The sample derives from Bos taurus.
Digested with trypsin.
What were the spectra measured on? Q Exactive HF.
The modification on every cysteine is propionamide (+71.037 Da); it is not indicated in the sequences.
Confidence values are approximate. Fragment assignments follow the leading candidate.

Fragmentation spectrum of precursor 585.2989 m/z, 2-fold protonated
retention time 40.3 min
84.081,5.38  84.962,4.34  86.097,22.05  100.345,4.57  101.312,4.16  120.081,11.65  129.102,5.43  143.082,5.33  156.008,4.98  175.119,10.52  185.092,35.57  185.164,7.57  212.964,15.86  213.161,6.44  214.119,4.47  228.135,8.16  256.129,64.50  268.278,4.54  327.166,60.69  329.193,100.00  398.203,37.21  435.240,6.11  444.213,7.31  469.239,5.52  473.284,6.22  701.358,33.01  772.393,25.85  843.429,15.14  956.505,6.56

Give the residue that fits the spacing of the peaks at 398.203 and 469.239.
Peak-to-peak difference 71.036; matches alanine (A), residue mass 71.037.

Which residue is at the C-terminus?
It is arginine (R).

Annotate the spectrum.
- y1, 175.119
- y3, 329.193
- y7, 701.358
- y8, 772.393
- y9, 843.429
- b2, 185.092
- b3, 256.129
- b4, 327.166
- b5, 398.203
- b6, 469.239
- a3, 228.135
- AA internal, 143.082
- AAA internal, 214.119

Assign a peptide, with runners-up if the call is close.
1) [Acetyl]-AAAAAAGTVDPGR 99%

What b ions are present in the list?
b2, b3, b4, b5 and b6.